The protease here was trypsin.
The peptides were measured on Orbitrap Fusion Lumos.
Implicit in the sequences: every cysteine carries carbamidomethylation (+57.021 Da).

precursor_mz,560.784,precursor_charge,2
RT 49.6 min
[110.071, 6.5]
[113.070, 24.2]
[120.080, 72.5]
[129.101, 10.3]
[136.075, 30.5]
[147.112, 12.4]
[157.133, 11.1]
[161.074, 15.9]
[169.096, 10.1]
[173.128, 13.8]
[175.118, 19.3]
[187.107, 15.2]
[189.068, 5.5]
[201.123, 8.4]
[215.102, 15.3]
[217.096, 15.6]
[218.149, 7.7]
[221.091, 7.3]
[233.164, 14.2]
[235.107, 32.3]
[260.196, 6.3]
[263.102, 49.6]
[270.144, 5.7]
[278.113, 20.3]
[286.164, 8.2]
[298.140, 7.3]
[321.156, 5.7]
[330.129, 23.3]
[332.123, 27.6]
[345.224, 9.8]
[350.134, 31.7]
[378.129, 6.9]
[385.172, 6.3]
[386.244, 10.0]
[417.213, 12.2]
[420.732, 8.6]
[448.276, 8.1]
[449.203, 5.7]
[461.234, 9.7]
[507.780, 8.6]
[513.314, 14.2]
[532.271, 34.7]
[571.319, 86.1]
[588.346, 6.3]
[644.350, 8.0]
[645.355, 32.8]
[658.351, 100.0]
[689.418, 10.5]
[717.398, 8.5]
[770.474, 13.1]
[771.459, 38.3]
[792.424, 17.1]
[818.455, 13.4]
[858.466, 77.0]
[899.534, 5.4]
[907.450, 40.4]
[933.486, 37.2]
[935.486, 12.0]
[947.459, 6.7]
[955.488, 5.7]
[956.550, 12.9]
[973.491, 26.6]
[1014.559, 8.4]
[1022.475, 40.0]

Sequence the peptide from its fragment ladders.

Precursor record: m/z 560.784 | charge 2+ | neutral mass 1119.553 Da.

y series (read from the C-terminus; start 19.018, water plus a proton):
y1 175.118: +156.100 = R
y3 345.224: +170.106 = a gap that may be A + V, or G + L/I (this step gives no order)
y5 571.319: +226.095 = a gap that may be E + P (this step gives no order)
y6 658.351: +87.032 = S
y8 858.466: +200.115 = a gap that may be L/I + S, or T + V (this step gives no order)
y9 973.491: +115.025 = D
Spacing between the final y ion and MH+: 147.07 = F

b ions in order from the N-terminus, measured from a proton (1.007):
b2 263.102: +262.095 = a gap that may be D + F, or M + M (this step gives no order)
b3 350.134: +87.032 = S

b 350.134 plus y 658.351 differs from the neutral mass plus two protons by 113.08 = L/I

Combined: FDSLS(226.095 Da)(170.106 Da)R. These steps give only the mass of each gap. L is written for L/I.

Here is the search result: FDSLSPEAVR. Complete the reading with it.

226.095 Da is PE, whose residues add up to 226.095.
170.106 Da is AV, whose residues add up to 170.106.
Calculated mass 1119.556 Da; observed 1119.553 Da.

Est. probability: 99%
Identified fragments: 175.118 = y1, 345.224 = y3, 571.319 = y5, 286.164 = y5++, 658.351 = y6, 858.466 = y8, 973.491 = y9, 263.102 = b2, 350.134 = b3, 420.732 = y8-H2O++, 955.488 = y9-H2O, 332.123 = b3-H2O, 235.107 = a2, 173.128 = int. SL-CO, 201.123 = int. SL, 298.140 = int. PEA, 385.172 = int. SPEA, 120.080 = immonium F